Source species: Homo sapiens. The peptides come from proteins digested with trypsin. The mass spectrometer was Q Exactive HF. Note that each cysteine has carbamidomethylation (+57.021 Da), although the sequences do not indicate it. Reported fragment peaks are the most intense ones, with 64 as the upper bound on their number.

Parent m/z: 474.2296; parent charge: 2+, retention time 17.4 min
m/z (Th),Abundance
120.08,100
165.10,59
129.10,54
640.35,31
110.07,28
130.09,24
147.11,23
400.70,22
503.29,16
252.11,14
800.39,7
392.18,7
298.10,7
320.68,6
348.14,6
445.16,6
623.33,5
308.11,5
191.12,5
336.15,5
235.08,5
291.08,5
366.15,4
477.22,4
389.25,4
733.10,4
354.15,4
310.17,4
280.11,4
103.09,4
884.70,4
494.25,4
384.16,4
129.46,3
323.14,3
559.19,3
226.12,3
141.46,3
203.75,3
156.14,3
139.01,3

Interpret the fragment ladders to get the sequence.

A neutral mass of 946.445 Da follows from the precursor at m/z 474.2296 with charge 2+.

y series, read from the C-terminus, starting from water plus a proton (19.018):
y1 147.11: +128.09 = K
y3 389.25: +242.14 = a gap that could be E + L/I, or K + N
y4 503.29: +114.04 = N
y5 640.35: +137.06 = H
y6 800.39: +160.04 = C(+57.02)
From the end of the y ladder to the whole peptide (MH+): 147.06 = F

Stepping through the b ions from the N-terminus, beginning from a proton (1.007):
b2 308.11: +307.10 = a gap that could be C(+57.02) + F
b3 445.16: +137.05 = H

Together the steps give FCHN[gap 242.14]K, with each open stretch written as its mass.

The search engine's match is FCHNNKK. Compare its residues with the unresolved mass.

NK weighs 242.138, for the gap of 242.14.
The whole peptide comes to 946.444 Da, against 946.445 measured.

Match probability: 0.99
Assignments:
120.08 imm F
129.10 y1-H2O
640.35 y5
110.07 imm H
130.09 y1-NH3
147.11 y1
400.70 y6^2
503.29 y4
252.11 internal-HN
800.39 y6
392.18 b6-H2O^2
298.10 internal-CH
320.68 y5^2
445.16 b3
623.33 y5-NH3
308.11 b2
366.15 internal-HNN
389.25 y3
280.11 b4^2
494.25 internal-HNNK